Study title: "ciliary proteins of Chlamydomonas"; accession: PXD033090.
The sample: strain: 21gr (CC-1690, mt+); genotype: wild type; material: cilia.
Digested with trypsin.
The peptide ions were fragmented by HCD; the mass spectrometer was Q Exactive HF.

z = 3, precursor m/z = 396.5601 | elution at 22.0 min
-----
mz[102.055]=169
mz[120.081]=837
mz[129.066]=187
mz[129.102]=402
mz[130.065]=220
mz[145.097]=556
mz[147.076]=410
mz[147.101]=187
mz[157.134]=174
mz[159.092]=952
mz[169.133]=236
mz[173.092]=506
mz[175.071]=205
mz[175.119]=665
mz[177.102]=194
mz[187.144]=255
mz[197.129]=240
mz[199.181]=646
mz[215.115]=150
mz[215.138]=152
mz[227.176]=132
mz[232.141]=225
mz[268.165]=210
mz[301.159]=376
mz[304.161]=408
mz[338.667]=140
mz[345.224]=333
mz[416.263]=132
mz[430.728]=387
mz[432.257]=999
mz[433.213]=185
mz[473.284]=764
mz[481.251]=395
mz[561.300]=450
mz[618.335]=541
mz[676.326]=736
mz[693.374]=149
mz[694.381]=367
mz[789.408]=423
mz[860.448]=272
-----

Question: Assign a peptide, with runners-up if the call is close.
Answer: ILTALDKEER (0.99)

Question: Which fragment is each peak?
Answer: 175.119 [y1]; 304.161 [y2]; 561.300 [y4]; 676.326 [y5]; 338.667 [y5++]; 789.408 [y6]; 860.448 [y7]; 430.728 [y7++]; 481.251 [y8++]; 227.176 [b2]; 199.181 [a2]; 102.055 [imm(E)]